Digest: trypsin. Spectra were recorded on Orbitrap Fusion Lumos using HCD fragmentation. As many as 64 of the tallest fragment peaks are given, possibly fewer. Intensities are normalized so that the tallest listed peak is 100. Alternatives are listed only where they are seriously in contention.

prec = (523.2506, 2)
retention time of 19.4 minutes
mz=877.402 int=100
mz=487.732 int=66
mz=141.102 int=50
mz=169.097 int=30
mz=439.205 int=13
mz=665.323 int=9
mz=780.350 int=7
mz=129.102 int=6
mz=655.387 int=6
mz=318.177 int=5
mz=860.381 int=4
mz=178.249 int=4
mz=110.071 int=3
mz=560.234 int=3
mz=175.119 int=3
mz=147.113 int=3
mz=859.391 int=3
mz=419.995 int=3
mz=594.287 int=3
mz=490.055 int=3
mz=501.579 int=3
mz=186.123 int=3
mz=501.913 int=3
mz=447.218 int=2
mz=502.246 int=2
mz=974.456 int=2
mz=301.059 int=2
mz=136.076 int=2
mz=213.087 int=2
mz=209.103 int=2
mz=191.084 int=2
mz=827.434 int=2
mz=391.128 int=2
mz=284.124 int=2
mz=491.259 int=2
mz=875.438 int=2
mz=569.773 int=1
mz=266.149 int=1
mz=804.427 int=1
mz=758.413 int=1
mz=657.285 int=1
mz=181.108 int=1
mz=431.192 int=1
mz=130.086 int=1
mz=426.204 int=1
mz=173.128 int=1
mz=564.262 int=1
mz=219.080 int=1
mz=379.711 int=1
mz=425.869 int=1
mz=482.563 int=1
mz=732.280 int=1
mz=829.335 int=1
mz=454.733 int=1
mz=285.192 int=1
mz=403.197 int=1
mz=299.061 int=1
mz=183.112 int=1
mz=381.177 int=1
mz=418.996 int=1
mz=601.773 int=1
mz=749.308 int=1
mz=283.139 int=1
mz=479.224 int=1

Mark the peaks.
129.102 y1-H2O, 130.086 y1-NH3, 141.102 a2, 147.113 y1, 169.097 b2, 213.087 int PD, 266.149 b3, 284.124 int PDA, 318.177 y3, 381.177 b4, 431.192 int PDAF, 439.205 y8++, 447.218 y4, 487.732 y9++, 560.234 int PDAFE, 594.287 y5, 657.285 int PPDAFE, 665.323 y6, 780.350 y7, 859.391 y8-H2O, 860.381 y8-NH3, 877.402 y8, 974.456 y9

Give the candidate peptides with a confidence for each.
APPDAFEGNK, probability 99%

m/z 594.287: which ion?
m/z 594.287: y5, the last 5 residues (FEGNK), charge 1+.

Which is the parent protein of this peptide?
MDIS1-interacting receptor like kinase 2 (MIK2, Q8VZG8), residues 671 to 680; the same sequence is also encoded elsewhere (other genes: 4).